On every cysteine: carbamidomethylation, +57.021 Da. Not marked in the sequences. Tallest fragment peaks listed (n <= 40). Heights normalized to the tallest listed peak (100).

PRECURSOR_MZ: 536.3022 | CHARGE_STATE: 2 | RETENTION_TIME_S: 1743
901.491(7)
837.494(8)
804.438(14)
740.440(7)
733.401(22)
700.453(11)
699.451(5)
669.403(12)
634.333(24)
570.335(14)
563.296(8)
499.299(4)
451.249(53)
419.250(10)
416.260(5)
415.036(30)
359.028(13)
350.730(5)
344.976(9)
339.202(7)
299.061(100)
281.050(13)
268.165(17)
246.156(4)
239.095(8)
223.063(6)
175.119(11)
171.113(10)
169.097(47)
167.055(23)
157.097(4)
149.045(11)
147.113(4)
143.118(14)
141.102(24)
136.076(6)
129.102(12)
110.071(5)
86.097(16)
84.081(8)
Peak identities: y1+ at 175.119 | y2+ at 246.156 | y4+ at 416.260 | y5+ at 563.296 | y6+ at 634.333 | y7+ at 733.401 | y8+ at 804.438 | y9+ at 901.491 | y9++ at 451.249 | b2+ at 171.113 | b3+ at 268.165 | b4+ at 339.202 | y5-CH4SO+ at 499.299 | y6-CH4SO+ at 570.335 | y7-CH4SO+ at 669.403 | y8-CH4SO+ at 740.440 | y9-CH4SO+ at 837.494 | y9-CH4SO++ at 419.250 | a2+ at 143.118
Peptide candidates:
  VAPAVAM[+15.9949]AVAR | 99%
PTMs: oxidation on M7; Elemental formula: C46H82N14O13S; Calculated monoisotopic mass: 1070.5907 Da; Error: -0.7 ppm; Cleavages seen: 8 of 10

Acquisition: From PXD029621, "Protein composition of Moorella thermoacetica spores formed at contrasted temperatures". The sample under study is from Moorella thermoacetica ATCC 39073. The study asks how sporulation temperature affects the structure and protein composition of Moorella thermoacetica spores. Spores were produced at the optimal (55 °C) or low-limit (45 °C) temperature, and total spore protein extracts were compared by label-free shotgun proteomics on three biological replicates per temperature. Sample details: strain: ATCC 39073; material: spores; treatment: sporulation at 55 °C; medium: meat liver agar; extract: total spore protein extract. Digestion protease: trypsin. Instrument: Exactive Plus (fragmentation by HCD).